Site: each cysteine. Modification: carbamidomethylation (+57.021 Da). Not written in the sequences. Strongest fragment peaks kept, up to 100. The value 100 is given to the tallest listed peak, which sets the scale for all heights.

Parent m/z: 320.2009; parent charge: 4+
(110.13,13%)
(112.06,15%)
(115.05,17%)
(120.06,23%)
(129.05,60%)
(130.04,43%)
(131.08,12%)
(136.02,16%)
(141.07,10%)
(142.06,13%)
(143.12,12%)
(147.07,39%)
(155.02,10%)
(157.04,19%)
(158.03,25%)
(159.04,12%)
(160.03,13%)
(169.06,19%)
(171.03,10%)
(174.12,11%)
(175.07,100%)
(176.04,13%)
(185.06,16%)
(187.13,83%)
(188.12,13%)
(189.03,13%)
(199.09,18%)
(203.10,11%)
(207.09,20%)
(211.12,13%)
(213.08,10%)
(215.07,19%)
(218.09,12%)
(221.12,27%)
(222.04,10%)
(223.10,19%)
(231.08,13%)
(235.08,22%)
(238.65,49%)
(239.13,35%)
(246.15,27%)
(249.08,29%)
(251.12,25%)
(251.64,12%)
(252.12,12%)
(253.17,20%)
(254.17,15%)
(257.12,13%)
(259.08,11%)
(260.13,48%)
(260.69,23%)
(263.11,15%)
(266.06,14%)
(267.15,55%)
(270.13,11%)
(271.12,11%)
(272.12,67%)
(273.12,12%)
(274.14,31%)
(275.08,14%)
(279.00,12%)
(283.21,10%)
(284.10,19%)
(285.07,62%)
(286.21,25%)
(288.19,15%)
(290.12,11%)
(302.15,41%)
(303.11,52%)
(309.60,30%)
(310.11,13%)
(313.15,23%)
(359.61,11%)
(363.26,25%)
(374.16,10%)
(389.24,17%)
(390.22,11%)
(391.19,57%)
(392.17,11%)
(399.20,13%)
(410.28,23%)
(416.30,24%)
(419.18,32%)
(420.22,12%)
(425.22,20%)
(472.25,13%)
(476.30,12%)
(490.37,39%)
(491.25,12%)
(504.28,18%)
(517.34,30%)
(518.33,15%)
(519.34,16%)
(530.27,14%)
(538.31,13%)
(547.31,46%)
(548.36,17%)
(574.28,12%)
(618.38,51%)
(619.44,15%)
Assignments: 147.07 -> y1, 303.11 -> y2, 416.30 -> y3, 517.34 -> y4, 618.38 -> y5, 309.60 -> y5++, 157.04 -> b1, 313.15 -> b2, 410.28 -> b3, 547.31 -> b4, 274.14 -> b4++, 129.05 -> a1 or y1-H2O, 110.13 -> imm. H, 548.36 -> b4 13C, 619.44 -> y5 13C
Proposed peptide: (+43.01)-IRPHITTLRK - 0.80

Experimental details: Organism of origin: Homo sapiens. Protein digestion was performed with trypsin. Note that the data were acquired on Orbitrap Fusion Lumos with HCD fragmentation. MS2 resolution: low (0.5 m/z tolerance).